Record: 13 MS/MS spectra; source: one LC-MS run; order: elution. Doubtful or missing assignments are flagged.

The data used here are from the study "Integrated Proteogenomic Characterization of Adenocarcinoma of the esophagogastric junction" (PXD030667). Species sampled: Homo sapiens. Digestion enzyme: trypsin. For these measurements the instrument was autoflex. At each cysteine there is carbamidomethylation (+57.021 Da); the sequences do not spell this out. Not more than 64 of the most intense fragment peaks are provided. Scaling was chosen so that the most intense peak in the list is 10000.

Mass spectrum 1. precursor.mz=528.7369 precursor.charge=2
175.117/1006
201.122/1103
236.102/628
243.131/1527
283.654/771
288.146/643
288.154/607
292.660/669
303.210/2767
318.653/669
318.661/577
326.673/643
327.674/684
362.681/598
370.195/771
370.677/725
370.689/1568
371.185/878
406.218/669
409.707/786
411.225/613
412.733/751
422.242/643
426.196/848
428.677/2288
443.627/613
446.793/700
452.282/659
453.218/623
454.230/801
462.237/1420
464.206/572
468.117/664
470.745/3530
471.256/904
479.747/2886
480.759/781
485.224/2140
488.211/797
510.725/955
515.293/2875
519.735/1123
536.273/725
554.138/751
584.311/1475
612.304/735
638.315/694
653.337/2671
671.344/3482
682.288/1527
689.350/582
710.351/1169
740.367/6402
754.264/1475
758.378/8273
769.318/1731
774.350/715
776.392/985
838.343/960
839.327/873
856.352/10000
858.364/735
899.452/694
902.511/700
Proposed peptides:
1) SLSSS(+79.97)PDKR	99%
Modified residues: phosphorylation on S5 | Source protein: PHD finger protein 20 (PHF20, Q9BVI0) | Residues: 155-163 | Neutral mass: 1055.459 Da | Order not fixed by the main ion series: P6-D7
Annotation: 175.117 = y1; 201.122 = b2; 288.154 = b3; 292.660 = y5-H3PO4 2+; 303.210 = y2; 428.677 = y7 2+; 479.747 = parent-H3PO4 2+; 485.224 = y8 2+; 515.293 = y4; 519.735 = parent-H2O 2+; 584.311 = y5-H3PO4; 671.344 = y6-H3PO4; 682.288 = y5; 754.264 = b7; 758.378 = y7-H3PO4; 769.318 = y6; 838.343 = y7-H2O; 839.327 = y7-NH3; 856.352 = y7

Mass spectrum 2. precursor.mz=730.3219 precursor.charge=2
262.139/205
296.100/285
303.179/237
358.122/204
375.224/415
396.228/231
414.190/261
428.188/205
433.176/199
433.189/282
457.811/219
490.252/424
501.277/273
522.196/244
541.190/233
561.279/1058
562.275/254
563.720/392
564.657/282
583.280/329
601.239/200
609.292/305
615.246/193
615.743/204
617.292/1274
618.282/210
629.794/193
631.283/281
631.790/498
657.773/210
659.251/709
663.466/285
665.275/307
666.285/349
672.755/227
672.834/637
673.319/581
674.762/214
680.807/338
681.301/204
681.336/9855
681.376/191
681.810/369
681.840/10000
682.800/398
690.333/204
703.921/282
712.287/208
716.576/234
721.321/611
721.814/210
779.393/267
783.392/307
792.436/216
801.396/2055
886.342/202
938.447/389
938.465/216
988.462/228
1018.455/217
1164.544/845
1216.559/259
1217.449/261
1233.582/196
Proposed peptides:
1) KS(+79.97)PEHPVDDIDK	99%
Modified residues: phosphorylation on S2 | Source protein: Bridge-like lipid transfer protein family member 2 (BLTP2, Q14667) | Residues: 2093-2104 | Neutral mass: 1458.629 Da | Order not fixed by the main ion series: P3-E4, P6-V7, D11-K12
Annotation: 262.139 = y2; 296.100 = b2; 375.224 = y3; 428.188 = b7 2+; 490.252 = y4; 522.196 = b4; 561.279 = b5-H3PO4; 617.292 = y11-H3PO4 2+; 657.773 = y11-NH3 2+; 659.251 = b5; 666.285 = y11 2+; 681.336 = parent-H3PO4 2+; 681.840 = parent-H3PO4 2+ iso1; 721.321 = parent-H2O 2+; 721.814 = parent-NH3 2+; 783.392 = y7-H2O; 801.396 = y7; 938.465 = y8; 1164.544 = y10; 1233.582 = y11-H3PO4

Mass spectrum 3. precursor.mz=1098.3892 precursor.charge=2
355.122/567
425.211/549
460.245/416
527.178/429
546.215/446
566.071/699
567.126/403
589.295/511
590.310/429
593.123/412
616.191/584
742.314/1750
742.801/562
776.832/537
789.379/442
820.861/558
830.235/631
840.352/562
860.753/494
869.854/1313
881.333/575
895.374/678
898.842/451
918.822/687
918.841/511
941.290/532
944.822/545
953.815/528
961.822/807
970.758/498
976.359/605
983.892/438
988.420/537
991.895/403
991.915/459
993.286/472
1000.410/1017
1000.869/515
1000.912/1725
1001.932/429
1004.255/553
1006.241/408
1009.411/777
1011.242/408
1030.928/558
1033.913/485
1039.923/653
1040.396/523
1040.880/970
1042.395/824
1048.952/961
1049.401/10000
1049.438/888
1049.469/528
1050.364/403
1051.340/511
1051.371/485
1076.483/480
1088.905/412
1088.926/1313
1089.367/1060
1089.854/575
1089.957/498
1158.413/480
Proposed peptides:
1) DEDGES(+79.97)GGQRS(+79.97)EAEEGEVR	90%
Modified residues: phosphorylation on S6 and phosphorylation on S11 | Source protein: Band 4.1-like protein 1 (EPB41L1, Q9H4G0) | Residues: 456-474 | Neutral mass: 2194.764 Da | Order not fixed by the main ion series: G4-S6, G7-E12, A13-E14, E15-R19
Annotation: 589.295 = y5; 742.314 = y13 2+; 776.832 = y14-H3PO4 2+; 789.379 = y7; 869.854 = y16-H3PO4 2+; 881.333 = y15-H2O 2+; 918.841 = y16 2+; 976.359 = y17 2+; 991.895 = y18-H3PO4 2+; 1040.880 = y18 2+; 1049.401 = parent-H3PO4 2+

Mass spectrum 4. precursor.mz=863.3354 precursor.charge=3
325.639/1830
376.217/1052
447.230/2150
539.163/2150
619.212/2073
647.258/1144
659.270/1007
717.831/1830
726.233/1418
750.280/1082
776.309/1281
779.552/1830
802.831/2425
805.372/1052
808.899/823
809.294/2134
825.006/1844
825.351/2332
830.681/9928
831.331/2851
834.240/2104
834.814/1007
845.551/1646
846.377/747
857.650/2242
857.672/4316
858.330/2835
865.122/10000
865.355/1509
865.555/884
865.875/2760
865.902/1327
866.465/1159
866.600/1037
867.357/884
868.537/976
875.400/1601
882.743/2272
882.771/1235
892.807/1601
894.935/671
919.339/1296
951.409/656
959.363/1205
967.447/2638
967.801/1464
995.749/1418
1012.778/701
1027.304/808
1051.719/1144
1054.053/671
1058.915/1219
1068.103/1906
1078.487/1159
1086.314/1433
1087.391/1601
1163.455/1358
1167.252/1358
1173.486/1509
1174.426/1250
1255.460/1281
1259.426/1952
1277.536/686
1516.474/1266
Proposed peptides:
1) FDALKDDDSGDHDQNEENS(+79.97)TQK	40%
2) FDALKDDDS(+79.97)GDHDQNEENSTQK	15%
The site of the modification is ambiguous.
Neutral mass: 2586.984 Da
Annotation under the best match: 376.217 = y3; 447.230 = b4; 805.372 = b7; 830.681 = parent-H3PO4 3+; 834.814 = y14 2+; 857.672 = parent-NH3 3+; 1163.455 = y20 2+; 1255.460 = y10-NH3

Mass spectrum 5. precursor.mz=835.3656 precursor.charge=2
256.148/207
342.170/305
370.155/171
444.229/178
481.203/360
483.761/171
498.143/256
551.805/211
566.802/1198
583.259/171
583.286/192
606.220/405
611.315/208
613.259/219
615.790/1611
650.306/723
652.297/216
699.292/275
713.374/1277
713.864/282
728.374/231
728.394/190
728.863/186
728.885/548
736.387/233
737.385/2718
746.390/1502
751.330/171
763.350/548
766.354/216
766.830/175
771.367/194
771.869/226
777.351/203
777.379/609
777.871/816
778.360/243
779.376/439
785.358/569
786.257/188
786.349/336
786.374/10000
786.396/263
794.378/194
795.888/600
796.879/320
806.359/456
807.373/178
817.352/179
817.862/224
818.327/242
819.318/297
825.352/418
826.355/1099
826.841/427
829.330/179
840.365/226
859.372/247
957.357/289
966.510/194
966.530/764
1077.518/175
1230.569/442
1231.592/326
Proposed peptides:
1) GSKS(+79.97)PS(+79.97)PRPNMPVR	90%
Modified residues: phosphorylation on S4 and phosphorylation on S6 | Source protein: 3'-5' RNA helicase YTHDC2 (YTHDC2, Q9H6S0) | Residues: 1276-1289 | Neutral mass: 1668.717 Da | Order not fixed by the main ion series: G1-S2, P5-S6, P7-R8, P9-R14
Annotation: 483.761 = y8 2+; 566.802 = y10-H3PO4 2+; 606.220 = b6-H3PO4; 615.790 = y10 2+; 650.306 = y11-H3PO4 2+; 699.292 = y11 2+; 713.374 = y6; 763.350 = y12 2+; 786.374 = parent-H3PO4 2+; 826.355 = parent-H2O 2+; 826.841 = parent-NH3 2+; 859.372 = b8-H3PO4; 957.357 = b8; 966.530 = y8; 1230.569 = y10

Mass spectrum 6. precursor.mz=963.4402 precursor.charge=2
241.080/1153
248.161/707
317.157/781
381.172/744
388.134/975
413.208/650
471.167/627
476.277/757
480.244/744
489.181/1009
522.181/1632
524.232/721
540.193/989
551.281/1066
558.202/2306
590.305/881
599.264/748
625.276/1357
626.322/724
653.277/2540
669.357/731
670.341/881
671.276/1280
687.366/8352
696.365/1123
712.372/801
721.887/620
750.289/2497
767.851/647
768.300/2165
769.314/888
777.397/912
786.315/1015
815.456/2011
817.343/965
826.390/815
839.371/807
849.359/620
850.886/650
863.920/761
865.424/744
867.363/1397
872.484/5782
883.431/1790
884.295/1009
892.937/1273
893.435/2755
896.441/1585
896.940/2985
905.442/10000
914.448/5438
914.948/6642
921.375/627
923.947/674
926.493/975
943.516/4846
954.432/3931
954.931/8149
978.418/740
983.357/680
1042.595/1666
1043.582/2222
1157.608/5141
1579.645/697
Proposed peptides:
1) EEETS(+79.97)IDVAGKPNEVTK	95%
Modified residues: phosphorylation on S5 | Source protein: Monocarboxylate transporter 1 (SLC16A1, P53985) | Residues: 463-479 | Neutral mass: 1924.866 Da | Order not fixed by the main ion series: S5-I6, T16-K17
Annotation: 241.080 = b2-H2O; 248.161 = y2; 388.134 = b3; 471.167 = b4-H2O; 476.277 = y4; 489.181 = b4; 558.202 = b5-H3PO4; 590.305 = y5; 669.357 = y6-H2O; 670.341 = y6-NH3; 671.276 = b6-H3PO4; 687.366 = y6; 786.315 = b7-H3PO4; 815.456 = y7; 872.484 = y8; 884.295 = b7; 914.448 = parent-H3PO4 2+; 914.948 = parent-H3PO4 2+ iso1; 926.493 = y9-NH3; 943.516 = y9; 954.432 = parent-H2O 2+; 954.931 = parent-NH3 2+; 983.357 = b8; 1042.595 = y10; 1157.608 = y11; 1579.645 = b14

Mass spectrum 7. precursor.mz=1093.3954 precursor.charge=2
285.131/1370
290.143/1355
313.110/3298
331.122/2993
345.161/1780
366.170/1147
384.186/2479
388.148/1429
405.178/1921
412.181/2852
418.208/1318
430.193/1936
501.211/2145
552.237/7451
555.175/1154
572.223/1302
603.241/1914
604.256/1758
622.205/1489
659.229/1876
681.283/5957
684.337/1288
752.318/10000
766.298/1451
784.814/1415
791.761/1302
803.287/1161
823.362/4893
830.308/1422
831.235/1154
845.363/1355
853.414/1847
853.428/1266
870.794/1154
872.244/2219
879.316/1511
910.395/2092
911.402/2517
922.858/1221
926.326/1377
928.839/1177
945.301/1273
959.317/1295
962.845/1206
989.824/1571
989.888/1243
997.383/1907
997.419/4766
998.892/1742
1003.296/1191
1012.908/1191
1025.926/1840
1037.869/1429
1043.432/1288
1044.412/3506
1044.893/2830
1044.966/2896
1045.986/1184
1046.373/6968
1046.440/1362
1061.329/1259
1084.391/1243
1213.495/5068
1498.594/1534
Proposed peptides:
1) ENSVCS(+79.97)DTSESSAAEFDDR	80%
2) ENSVCSDT(+79.97)SESSAAEFDDR	15%
The site of the modification is ambiguous.
Source protein: Unconventional prefoldin RPB5 interactor 1 (URI1, O94763) | Residues: 416-434 | Neutral mass: 2184.776 Da
Annotation under the best match: 290.143 = y2; 313.110 = b3-H2O; 331.122 = b3; 388.148 = y3-NH3; 405.178 = y3; 412.181 = b4-H2O; 430.193 = b4; 552.237 = y4; 572.223 = b5-H2O; 681.283 = y5; 752.318 = y6; 823.362 = y7; 872.244 = b7; 910.395 = y8; 922.858 = y17-H3PO4 2+; 962.845 = y17-H2O 2+; 997.419 = y9; 1044.412 = parent-H3PO4 2+; 1084.391 = parent-H2O 2+; 1213.495 = y11; 1498.594 = y14-H3PO4

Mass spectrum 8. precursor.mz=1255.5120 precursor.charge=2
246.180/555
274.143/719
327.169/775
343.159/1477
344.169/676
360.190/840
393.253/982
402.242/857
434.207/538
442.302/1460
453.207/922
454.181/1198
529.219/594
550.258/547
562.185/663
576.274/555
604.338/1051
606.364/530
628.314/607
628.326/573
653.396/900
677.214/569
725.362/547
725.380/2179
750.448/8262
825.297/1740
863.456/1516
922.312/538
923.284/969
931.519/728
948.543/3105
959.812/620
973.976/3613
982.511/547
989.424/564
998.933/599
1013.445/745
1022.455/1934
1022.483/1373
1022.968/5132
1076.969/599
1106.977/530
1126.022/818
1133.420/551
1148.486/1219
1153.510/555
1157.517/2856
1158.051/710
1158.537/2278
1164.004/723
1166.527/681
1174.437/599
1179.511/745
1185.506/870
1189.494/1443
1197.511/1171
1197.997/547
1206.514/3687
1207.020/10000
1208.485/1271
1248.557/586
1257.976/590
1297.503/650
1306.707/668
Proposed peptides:
1) S(+79.97)NSQSDSHDEEVS(+79.97)PTPPNPVVK	85%
Modified residues: phosphorylation on S1 and phosphorylation on S13 | Source protein: cAMP-dependent protein kinase type I-beta regulatory subunit (PRKAR1B, P31321) | Residues: 71-92 | Neutral mass: 2509.009 Da | Order not fixed by the main ion series: S1-H8, D9-S13, P14-T15, P17-N18, P19-V20, V21-K22
Annotation: 246.180 = y2; 442.302 = y4; 653.396 = y6; 750.448 = y7; 923.284 = b8; 931.519 = y9-NH3; 948.543 = y9; 998.933 = y18-NH3 2+; 1022.483 = y19-H3PO4 2+; 1206.514 = parent-H3PO4 2+; 1207.020 = parent-H3PO4 2+ iso1

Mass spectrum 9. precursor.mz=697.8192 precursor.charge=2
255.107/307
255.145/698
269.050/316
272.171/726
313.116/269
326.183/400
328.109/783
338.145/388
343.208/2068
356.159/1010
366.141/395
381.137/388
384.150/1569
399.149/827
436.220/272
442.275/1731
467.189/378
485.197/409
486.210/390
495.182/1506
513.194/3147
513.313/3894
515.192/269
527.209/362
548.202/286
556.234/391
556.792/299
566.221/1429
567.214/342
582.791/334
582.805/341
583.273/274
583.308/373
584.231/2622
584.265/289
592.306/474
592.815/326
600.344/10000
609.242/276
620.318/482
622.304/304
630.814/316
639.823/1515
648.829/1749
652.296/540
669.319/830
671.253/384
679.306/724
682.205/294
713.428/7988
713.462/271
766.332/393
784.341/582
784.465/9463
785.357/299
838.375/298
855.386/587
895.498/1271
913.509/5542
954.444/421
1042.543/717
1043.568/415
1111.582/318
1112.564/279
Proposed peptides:
1) GGAS(+79.97)EEALSAVAPR	99%
Modified residues: phosphorylation on S4 | Source protein: Synaptojanin-2 (SYNJ2, O15056) | Residues: 1188-1201 | Neutral mass: 1393.624 Da | Order not fixed by the main ion series: G1-S4, P13-R14
Annotation: 255.107 = b4-H3PO4; 255.145 = y2-NH3; 272.171 = y2; 326.183 = y3-NH3; 343.208 = y3; 384.150 = b5-H3PO4; 442.275 = y4; 513.194 = b6-H3PO4; 513.313 = y5; 584.231 = b7-H3PO4; 600.344 = y6; 620.318 = y13-H3PO4 2+; 648.829 = parent-H3PO4 2+; 682.205 = b7; 713.428 = y7; 784.341 = b9-H3PO4; 784.465 = y8; 855.386 = b10-H3PO4; 895.498 = y9-H2O; 913.509 = y9; 954.444 = b11-H3PO4; 1042.543 = y10

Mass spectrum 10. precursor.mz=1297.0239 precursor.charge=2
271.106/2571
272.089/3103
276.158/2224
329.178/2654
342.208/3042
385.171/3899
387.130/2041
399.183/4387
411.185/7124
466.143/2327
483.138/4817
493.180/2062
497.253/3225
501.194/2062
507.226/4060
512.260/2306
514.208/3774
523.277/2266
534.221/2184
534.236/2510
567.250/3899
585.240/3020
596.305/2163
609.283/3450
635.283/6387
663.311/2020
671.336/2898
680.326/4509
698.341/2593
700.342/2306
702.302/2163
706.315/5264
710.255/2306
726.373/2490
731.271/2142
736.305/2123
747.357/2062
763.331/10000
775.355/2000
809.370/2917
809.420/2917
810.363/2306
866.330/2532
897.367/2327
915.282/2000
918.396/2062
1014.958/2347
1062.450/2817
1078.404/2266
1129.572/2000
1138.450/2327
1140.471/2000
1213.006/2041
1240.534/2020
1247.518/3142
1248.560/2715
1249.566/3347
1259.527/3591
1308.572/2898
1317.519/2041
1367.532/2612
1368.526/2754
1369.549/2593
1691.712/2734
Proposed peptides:
1) EALDSSLES(+79.97)TLDNSCQGAQMDNK	40%
2) EALDSS(+79.97)LESTLDNSCQGAQMDNK	20%
3) EALDSSLEST(+79.97)LDNSCQGAQMDNK	15%
4) EALDS(+79.97)SLESTLDNSCQGAQMDNK	10%
The site of the modification is ambiguous.
Source protein: Nuclear receptor coactivator 7 (NCOA7, Q8NI08) | Residues: 604-626 | Neutral mass: 2592.033 Da
Annotation under the best match: 411.185 = b4-H2O; 507.226 = y4; 585.240 = b6-H2O; 635.283 = y5; 698.341 = b7-H2O; 706.315 = y6; 763.331 = y7; 866.330 = y15-NH3 2+; 1138.450 = y10; 1367.532 = y12; 1368.526 = y12 iso1

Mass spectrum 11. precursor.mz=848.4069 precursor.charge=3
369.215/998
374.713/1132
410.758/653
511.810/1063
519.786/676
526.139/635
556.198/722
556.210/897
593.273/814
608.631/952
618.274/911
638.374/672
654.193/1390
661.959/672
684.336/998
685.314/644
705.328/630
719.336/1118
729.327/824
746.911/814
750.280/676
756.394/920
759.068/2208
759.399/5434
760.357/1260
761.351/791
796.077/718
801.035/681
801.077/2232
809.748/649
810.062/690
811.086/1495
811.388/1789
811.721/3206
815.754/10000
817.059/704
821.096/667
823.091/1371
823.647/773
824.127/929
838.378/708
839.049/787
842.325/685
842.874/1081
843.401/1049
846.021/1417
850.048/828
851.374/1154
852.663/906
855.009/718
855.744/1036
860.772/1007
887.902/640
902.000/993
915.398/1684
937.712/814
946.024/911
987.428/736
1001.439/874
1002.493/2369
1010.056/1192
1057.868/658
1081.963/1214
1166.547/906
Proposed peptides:
1) TS(+79.97)PCQSPTISEGPVPSLPIRPSR	45%
2) TSPCQS(+79.97)PTISEGPVPSLPIRPSR	5%
3) T(+79.97)SPCQSPTISEGPVPSLPIRPSR	5%
The site of the modification is ambiguous.
Neutral mass: 2542.199 Da
Annotation under the best match: 410.758 = y7-H2O 2+; 511.810 = y9 2+; 526.139 = b4; 556.210 = b5-H3PO4; 638.374 = y12 2+; 654.193 = b5; 759.068 = y21 3+; 759.399 = y21 3+ iso1; 815.754 = parent-H3PO4 3+; 902.000 = y17 2+

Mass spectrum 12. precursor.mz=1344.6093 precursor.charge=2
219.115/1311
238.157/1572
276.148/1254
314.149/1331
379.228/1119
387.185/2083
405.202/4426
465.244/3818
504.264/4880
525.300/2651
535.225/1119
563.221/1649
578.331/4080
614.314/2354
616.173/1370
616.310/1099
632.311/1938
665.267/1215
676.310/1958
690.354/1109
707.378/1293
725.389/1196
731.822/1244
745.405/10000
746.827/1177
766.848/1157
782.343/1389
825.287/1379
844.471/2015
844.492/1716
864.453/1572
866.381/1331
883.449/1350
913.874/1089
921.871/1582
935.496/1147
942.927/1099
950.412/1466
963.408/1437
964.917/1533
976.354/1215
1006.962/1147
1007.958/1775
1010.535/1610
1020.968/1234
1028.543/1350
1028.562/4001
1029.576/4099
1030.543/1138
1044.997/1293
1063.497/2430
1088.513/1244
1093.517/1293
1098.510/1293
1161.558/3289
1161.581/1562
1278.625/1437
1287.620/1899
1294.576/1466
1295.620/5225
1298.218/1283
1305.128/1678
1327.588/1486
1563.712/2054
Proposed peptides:
1) GAAS(+79.97)PVLQEDHCDSLPSVLQVEEK	90%
Modified residues: phosphorylation on S4 | Source protein: Junction-mediating and -regulatory protein (JMY, Q8N9B5) | Residues: 710-733 | Neutral mass: 2687.204 Da | Order not fixed by the main ion series: G1-S4, P5-V6, E9-L15, P16-S17, E22-K24
Annotation: 387.185 = y3-H2O; 405.202 = y3; 465.244 = b6-H3PO4; 504.264 = y4; 525.300 = internal PSVLQ; 535.225 = a6; 563.221 = b6; 578.331 = b7-H3PO4; 614.314 = y5-H2O; 632.311 = y5; 676.310 = b7; 745.405 = y6; 844.471 = y7; 913.874 = b17-H2O 2+; 942.927 = y16 2+; 963.408 = b18-H2O 2+; 1006.962 = y17 2+; 1010.535 = y9-H2O; 1028.562 = y9; 1063.497 = y18 2+; 1093.517 = b21-H3PO4 2+; 1161.558 = y20 2+; 1295.620 = parent-H3PO4 2+

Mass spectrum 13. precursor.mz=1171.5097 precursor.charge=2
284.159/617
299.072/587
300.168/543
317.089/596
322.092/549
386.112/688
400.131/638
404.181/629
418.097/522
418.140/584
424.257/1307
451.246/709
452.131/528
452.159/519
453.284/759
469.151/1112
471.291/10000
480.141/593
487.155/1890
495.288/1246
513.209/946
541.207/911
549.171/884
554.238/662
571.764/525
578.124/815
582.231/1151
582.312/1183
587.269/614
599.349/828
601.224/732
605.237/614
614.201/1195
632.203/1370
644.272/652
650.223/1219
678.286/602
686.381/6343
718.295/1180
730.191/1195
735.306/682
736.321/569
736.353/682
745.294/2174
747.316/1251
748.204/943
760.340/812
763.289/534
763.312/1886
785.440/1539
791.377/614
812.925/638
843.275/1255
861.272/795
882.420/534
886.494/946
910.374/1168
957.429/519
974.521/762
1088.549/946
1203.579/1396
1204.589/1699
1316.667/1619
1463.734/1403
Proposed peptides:
1) Y(+79.97)SSCSTIFLDDSTVSQPNLK	45%
2) YS(+79.97)SCSTIFLDDSTVSQPNLK	25%
3) YSS(+79.97)CSTIFLDDSTVSQPNLK	20%
4) YSSCS(+79.97)TIFLDDSTVSQPNLK	5%
The site of the modification is ambiguous.
Source protein: Cyclin-Y (CCNY, Q8ND76) | Residues: 98-117 | Neutral mass: 2341.005 Da
Annotation under the best match: 418.097 = b3; 471.291 = y4; 578.124 = b4; 582.312 = y5-NH3; 599.349 = y5; 686.381 = y6; 748.204 = b6-H2O; 785.440 = y7; 861.272 = b7-H2O; 886.494 = y8; 1088.549 = y10; 1203.579 = y11; 1204.589 = y11 iso1; 1316.667 = y12; 1463.734 = y13